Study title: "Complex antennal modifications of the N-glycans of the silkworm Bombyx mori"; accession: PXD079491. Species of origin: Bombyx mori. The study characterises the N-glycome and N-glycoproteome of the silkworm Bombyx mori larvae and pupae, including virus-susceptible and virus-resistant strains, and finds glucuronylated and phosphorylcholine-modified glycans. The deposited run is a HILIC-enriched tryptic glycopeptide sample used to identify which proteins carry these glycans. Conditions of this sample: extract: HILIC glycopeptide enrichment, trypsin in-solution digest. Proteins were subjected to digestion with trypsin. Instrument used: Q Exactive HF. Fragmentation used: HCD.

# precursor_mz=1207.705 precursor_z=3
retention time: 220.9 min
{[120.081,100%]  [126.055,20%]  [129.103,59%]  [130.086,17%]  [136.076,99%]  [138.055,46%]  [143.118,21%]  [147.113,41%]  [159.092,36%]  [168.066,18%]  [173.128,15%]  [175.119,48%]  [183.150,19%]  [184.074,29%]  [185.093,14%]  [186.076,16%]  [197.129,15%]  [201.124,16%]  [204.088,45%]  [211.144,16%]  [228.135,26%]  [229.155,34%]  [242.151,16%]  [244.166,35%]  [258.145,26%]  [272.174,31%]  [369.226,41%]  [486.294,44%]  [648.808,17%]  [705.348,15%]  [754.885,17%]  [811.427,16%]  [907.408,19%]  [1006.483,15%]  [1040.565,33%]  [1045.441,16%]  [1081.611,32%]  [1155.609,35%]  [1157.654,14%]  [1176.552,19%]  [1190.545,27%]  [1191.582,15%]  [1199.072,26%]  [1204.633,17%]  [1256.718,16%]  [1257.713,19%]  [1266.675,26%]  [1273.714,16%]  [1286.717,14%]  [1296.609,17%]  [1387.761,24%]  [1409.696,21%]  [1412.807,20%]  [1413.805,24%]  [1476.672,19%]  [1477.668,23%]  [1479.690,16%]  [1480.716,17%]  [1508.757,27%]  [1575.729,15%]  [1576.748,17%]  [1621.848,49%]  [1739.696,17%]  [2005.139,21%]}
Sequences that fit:
#1 GGPADVILYRLTLLLC(cam)ALGLVGVVQTIYSHAIPK (prob. 60%)
Assigned peaks:
{[120.081,100%](unknown)  [126.055,20%](unknown)  [129.103,59%](y1-H2O)  [130.086,17%](y1-NH3)  [136.076,99%](immonium Y)  [138.055,46%](unknown)  [143.118,21%](unknown)  [147.113,41%](y1)  [159.092,36%](unknown)  [168.066,18%](unknown)  [173.128,15%](unknown)  [175.119,48%](unknown)  [183.150,19%](unknown)  [184.074,29%](unknown)  [185.093,14%](unknown)  [186.076,16%](unknown)  [197.129,15%](unknown)  [201.124,16%](unknown)  [204.088,45%](unknown)  [211.144,16%](unknown)  [228.135,26%](unknown)  [229.155,34%](unknown)  [242.151,16%](unknown)  [244.166,35%](y2)  [258.145,26%](unknown)  [272.174,31%](unknown)  [369.226,41%](unknown)  [486.294,44%](unknown)  [648.808,17%](unknown)  [705.348,15%](unknown)  [754.885,17%](unknown)  [811.427,16%](unknown)  [907.408,19%](unknown)  [1006.483,15%](unknown)  [1040.565,33%](unknown)  [1045.441,16%](unknown)  [1081.611,32%](unknown)  [1155.609,35%](unknown)  [1157.654,14%](y10)  [1176.552,19%](unknown)  [1190.545,27%](unknown)  [1191.582,15%](unknown)  [1199.072,26%](unknown)  [1204.633,17%](unknown)  [1256.718,16%](b12)  [1257.713,19%](b12 isotope)  [1266.675,26%](unknown)  [1273.714,16%](unknown)  [1286.717,14%](unknown)  [1296.609,17%](unknown)  [1387.761,24%](unknown)  [1409.696,21%](unknown)  [1412.807,20%](y13)  [1413.805,24%](y13 isotope)  [1476.672,19%](unknown)  [1477.668,23%](unknown)  [1479.690,16%](unknown)  [1480.716,17%](unknown)  [1508.757,27%](unknown)  [1575.729,15%](unknown)  [1576.748,17%](unknown)  [1621.848,49%](unknown)  [1739.696,17%](unknown)  [2005.139,21%](unknown)}